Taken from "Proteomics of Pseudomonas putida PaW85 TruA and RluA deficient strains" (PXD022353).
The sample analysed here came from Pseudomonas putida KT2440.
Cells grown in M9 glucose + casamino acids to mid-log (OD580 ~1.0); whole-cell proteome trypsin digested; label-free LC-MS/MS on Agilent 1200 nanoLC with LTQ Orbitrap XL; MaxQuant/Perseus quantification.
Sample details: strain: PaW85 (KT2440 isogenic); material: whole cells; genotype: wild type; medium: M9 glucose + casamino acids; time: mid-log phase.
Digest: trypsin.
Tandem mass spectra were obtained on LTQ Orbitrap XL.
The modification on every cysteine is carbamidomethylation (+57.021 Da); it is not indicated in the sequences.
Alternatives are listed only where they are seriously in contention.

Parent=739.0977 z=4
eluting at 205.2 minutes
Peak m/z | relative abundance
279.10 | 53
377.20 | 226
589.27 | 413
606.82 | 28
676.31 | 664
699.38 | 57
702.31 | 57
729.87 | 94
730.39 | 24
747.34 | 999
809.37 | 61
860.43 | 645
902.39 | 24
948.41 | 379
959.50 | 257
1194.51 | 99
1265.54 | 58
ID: VGMDDLAAEMKGGDLNYDVVIASPDAMR
Certainty: probable
Monoisotopic mass: 2952.3667 Da
Explained intensity: 91%
Bonds covered: 10 of 27
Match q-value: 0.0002
Organism: Pseudomonas putida
Measured neutral mass: 2952.362 Da
Order not fixed by the main ion series: V1-A7, A8-E9, M10-N16, Y17-D18, P24-D25, A26-R28
Annotation:
y3: 377.20
y5: 589.27
y6: 676.31
y7: 747.34
y8: 860.43
y9: 959.50
b7: 702.31
b9: 902.39
b16²⁺: 809.37
b18²⁺: 948.41
int. YD: 279.10